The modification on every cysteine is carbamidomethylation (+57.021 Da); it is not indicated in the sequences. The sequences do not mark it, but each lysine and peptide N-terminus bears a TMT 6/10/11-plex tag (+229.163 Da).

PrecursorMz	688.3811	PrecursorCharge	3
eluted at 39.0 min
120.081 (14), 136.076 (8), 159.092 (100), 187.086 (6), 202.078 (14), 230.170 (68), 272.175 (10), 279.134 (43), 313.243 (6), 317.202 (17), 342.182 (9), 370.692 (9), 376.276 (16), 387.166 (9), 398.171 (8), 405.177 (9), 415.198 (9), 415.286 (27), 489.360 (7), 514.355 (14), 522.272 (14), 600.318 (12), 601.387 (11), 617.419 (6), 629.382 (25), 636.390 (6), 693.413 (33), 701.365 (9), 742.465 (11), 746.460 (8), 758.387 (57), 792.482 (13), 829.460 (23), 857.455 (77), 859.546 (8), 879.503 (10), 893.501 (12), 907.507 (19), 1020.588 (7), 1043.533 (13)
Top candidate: SPGETGVWLDVGKPY
P(correct): 99%
Calculated monoisotopic mass: 2062.1141 Da; Bonds covered: 11 of 14; Precursor neutral mass: 2062.121 Da; Cleavage: one end was not made by the enzyme
Matched peaks:
immonium Y	136.076
immonium W	159.092
intact tag	230.170
y2	279.134
b1	317.202
int(WLD)	415.198
int(GK)	415.286
int(VGK)	514.355
b4	600.318
int(DVGK)	629.382
y3	636.390
y4	693.413
b5	701.365
b6	758.387
y5	792.482
a7	829.460
b7	857.455
y6	907.507
y7	1020.588
b8	1043.533

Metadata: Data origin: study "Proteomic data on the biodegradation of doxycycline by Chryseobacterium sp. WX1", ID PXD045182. Biological source: Chryseobacterium sp. P567. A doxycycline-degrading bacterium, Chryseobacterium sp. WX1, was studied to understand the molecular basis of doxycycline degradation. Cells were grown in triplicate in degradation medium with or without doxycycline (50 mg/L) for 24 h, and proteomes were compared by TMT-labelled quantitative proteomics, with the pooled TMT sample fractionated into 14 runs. Sample conditions: strain: WX1; material: cells; time: 24 h; medium: doxycycline degradation medium. For digestion, trypsin was used. Peptides were fragmented with HCD and the spectra were recorded on Orbitrap Exploris 480.